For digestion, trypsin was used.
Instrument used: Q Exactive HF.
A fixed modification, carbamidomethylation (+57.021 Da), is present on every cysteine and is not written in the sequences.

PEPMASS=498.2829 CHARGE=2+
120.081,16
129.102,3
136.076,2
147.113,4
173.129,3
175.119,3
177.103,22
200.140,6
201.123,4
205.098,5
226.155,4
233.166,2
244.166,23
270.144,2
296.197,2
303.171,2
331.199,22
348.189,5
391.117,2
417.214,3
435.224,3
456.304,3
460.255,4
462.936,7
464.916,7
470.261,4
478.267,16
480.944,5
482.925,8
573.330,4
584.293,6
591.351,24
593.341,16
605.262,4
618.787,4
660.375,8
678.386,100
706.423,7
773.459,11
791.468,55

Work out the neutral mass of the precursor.
Take the m/z, subtract 1.00728, multiply what remains by 2, and you get 994.551 Da.

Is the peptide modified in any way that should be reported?
Modifications to report: none.

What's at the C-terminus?
The residue is lysine (K).

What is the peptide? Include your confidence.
{"GFLSLFSPK": 0.99}

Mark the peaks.
- y1, 147.11
- y2, 244.17
- y3, 331.20
- y4, 478.27
- y5, 591.35
- y6, 678.39
- y7, 791.47
- b2, 205.10
- y1-H2O, 129.10
- y2-H2O, 226.16
- y4-H2O, 460.26
- y6-H2O, 660.38
- y7-H2O, 773.46
- a2, 177.10
- internal LS-CO, 173.13
- internal LS, 201.12
- internal SLFS, 435.22
- imm. F, 120.08

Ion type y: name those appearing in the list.
y1, y2, y3, y4, y5, y6 and y7.

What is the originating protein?
Transmembrane protein (TGVEG_313070, A0A125YH91, Toxoplasma gondii), residues 183 to 191; it is shared, with other genes numbering 1.

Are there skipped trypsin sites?
No site was missed.